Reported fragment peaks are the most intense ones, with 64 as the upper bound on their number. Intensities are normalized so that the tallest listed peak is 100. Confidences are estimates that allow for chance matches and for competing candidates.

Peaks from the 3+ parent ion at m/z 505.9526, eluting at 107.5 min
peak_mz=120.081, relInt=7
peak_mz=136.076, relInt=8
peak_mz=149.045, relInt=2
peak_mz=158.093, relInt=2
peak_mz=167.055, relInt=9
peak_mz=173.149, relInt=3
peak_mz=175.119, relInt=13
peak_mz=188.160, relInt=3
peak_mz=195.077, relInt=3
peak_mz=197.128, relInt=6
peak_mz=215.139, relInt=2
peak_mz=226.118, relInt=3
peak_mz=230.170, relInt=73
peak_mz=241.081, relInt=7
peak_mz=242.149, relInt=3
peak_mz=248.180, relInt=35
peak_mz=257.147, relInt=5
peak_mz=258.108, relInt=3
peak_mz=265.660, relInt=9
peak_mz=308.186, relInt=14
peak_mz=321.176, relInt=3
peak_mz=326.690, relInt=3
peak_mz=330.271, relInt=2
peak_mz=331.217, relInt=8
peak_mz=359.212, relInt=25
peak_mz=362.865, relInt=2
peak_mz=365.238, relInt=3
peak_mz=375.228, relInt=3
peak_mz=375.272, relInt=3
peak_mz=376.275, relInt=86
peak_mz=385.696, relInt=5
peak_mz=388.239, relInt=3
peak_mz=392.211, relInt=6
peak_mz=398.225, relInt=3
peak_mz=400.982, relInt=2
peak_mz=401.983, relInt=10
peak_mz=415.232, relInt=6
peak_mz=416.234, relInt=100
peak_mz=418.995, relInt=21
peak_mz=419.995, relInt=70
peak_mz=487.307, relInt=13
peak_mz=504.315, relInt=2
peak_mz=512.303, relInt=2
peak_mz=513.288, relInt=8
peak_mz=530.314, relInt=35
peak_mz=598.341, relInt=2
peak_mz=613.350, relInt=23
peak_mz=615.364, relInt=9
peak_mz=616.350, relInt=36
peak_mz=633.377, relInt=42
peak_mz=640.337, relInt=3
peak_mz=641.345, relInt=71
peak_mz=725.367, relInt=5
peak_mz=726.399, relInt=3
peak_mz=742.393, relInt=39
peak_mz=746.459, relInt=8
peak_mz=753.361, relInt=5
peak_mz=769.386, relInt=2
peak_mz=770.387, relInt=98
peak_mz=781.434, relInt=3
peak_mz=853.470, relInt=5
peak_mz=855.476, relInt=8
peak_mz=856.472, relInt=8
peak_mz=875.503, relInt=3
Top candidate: [+229.1629]-EGPQELQEK[+229.1629]
Certainty: confident
Other possibilities: none in contention
Modifications: a TMT 6/10/11-plex tag on the N-terminus and a TMT 6/10/11-plex tag on K9
Calculated monoisotopic mass: 1514.8346 Da
Precursor mass error: +0.9 ppm
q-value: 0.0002
Protein match: EMILIN-2 (EMILIN2, Q9BXX0)
Precursor neutral mass: 1514.836 Da
Residues the ladder does not order: Q7-E8
Annotation: {"internal PQ": 226.118, "whole tag": 230.170, "internal LQ": 242.149, "internal QE": 258.108, "y3-H2O++": 308.186, "a1+": 331.217, "b1+": 359.212, "y1+": 376.275, "a2+": 388.239, "b2-H2O+": 398.225, "b2+": 416.234, "y2-H2O+": 487.307, "b3+": 513.288, "a4+": 613.350, "y3-H2O+": 615.364, "y3-NH3+": 616.350, "y3+": 633.377, "b4+": 641.345, "a5+": 742.393, "y4+": 746.459, "b5-NH3+": 753.361, "b5+": 770.387, "y5+": 875.503}

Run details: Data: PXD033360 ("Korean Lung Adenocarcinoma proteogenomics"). Sample source (organism): Homo sapiens. Recorded for this sample: material: lung tissue; clinical group: never-smoker lung adenocarcinoma without EGFR or ALK alteration; extract: tryptic peptides, high-pH reversed-phase fraction, global proteome; fraction: 13. The enzyme used for digestion was trypsin. Instrument: Q Exactive (fragmentation by HCD).